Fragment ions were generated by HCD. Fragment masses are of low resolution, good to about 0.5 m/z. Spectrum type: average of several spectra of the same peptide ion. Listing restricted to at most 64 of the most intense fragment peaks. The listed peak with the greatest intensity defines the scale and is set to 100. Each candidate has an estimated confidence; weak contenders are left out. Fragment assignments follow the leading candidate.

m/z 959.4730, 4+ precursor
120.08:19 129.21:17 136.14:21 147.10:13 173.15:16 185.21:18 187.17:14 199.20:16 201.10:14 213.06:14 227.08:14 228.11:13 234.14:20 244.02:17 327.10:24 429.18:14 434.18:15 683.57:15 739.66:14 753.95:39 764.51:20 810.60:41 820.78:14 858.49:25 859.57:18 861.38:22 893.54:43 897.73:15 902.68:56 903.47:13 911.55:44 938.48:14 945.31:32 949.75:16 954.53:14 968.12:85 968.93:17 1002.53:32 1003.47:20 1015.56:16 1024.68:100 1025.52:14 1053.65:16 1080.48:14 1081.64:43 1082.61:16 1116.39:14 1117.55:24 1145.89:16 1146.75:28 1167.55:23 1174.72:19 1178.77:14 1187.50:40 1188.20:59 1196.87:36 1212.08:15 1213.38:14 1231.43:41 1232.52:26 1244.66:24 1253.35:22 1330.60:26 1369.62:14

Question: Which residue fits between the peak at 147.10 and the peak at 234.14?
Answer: Observed 87.04, residue mass 87.03, matched to serine (S).

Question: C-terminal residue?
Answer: Lysine, symbol K.

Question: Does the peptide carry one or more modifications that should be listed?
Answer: Yes; oxidation on M30.

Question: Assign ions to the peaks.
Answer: 147.10 = y1 | 234.14 = y2 | 858.49 = y7 | 1002.53 = y9 | 1117.55 = y10 | 1231.43 = y11 | 1330.60 = y12 | 1369.62 = b12 | 753.95 = b13++ | 810.60 = b14++ | 911.55 = b16++ | 968.12 = b17++ | 1024.68 = b18++ | 683.57 = b18+++ | 1081.64 = b19++ | 1196.87 = b21++ | 1253.35 = b22++ | 1015.56 = b18-H2O++ | 201.10 = a2 | 434.18 = y4 or b8-H2O++ | 945.31 = b25+++ or y8 | 136.14 = imm(Y) | 859.57 = y7 iso1 | 1003.47 = y9 iso1 | 1232.52 = y11 iso1

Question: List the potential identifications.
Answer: {"DLREDGAQEIIEHITTLINETIVNDGSYNM[+15.9949]SLSK": 0.99}

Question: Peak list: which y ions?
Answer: y1, y2, y7, y9, y10, y11 and y12.

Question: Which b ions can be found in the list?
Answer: b12, b13, b14, b16, b17, b18, b19, b21 and b22.